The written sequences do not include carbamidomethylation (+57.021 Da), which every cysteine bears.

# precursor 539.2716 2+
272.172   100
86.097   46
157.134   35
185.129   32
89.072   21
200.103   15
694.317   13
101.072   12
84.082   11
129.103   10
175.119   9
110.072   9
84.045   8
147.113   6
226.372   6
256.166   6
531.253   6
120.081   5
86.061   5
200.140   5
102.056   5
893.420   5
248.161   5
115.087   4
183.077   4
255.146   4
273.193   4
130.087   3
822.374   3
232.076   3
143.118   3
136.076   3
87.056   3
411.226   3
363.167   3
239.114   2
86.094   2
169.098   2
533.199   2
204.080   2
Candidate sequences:
* ALAQYSGDPR [confident]
Modifications: none | Elemental formula: C46H72N14O16 | Calculated monoisotopic mass: 1076.5251 Da | Mass error: +3.3 ppm | Protein: Collagen alpha-1(XII) chain (COL12A1, Q99715) | Protein positions: 1239-1248 | Protein's organism: Homo sapiens | Order taken from the database: A1-L2, S6-D8
Peaks accounted for: 84.045 (imm Q-NH3) | 86.097 (imm L/I) | 101.072 (imm Q) | 136.076 (imm Y) | 157.134 (a2) | 175.119 (y1) | 185.129 (b2) | 200.103 (int(AQ)) | 255.146 (y2-NH3) | 256.166 (b3) | 272.172 (y2) | 363.167 (int(AQY)) | 531.253 (y5) | 694.317 (y6) | 822.374 (y7) | 893.420 (y8)

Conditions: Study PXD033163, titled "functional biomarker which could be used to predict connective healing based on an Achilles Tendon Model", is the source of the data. The origin of the sample is Homo sapiens. Conditions of this sample: material: Achilles tendon biopsy; clinical group: acute Achilles tendon rupture; method: C18 nanoLC, Q Exactive HF, data-dependent HCD. Enzymatic digestion was performed using trypsin. Acquired with HCD fragmentation.